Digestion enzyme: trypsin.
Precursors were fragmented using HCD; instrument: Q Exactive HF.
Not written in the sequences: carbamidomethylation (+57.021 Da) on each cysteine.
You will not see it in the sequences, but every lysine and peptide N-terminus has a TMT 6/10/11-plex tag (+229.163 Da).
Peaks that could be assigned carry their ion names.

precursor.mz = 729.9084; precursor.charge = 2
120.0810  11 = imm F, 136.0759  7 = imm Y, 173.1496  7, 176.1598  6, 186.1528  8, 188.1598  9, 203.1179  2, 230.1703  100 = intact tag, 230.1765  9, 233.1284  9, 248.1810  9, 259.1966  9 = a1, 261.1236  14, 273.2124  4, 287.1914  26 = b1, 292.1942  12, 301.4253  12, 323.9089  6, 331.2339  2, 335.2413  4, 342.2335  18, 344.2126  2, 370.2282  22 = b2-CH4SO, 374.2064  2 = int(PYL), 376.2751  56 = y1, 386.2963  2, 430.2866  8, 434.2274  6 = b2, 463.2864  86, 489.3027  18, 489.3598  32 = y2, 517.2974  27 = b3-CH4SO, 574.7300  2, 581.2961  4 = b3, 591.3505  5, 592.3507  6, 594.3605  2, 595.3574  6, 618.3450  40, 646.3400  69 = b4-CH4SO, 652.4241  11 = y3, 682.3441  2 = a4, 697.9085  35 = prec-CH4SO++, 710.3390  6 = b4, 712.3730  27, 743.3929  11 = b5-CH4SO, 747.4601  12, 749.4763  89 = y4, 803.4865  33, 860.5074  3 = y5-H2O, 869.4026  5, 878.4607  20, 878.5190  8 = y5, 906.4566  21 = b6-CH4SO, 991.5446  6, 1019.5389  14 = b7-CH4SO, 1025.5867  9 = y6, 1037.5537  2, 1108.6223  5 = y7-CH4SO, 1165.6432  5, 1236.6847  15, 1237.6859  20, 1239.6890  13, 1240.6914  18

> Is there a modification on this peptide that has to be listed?
Modified: yes (oxidation on M2).

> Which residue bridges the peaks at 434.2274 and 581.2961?
For a gap of 147.0687, the match is phenylalanine (F), with residue mass 147.0684.

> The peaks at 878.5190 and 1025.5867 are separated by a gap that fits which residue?
The interval measures 147.0677 and matches phenylalanine (F), residue mass 147.0684.

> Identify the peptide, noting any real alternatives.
{"GM[+15.9949]FEPYLK": 0.99}

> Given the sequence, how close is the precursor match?
A theoretical m/z of 729.9070 puts the error at +1.9 ppm.

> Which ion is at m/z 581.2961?
The ion b3 accounts for m/z 581.2961: the first 3 residues (GMF), charge 1+.

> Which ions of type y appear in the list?
y1, y2, y3, y4, y5 and y6.

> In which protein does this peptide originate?
AP-3 complex subunit beta-1 (Ap3b1, Q9Z1T1), residues 367 to 374 (other genes whose proteins hold it: 1).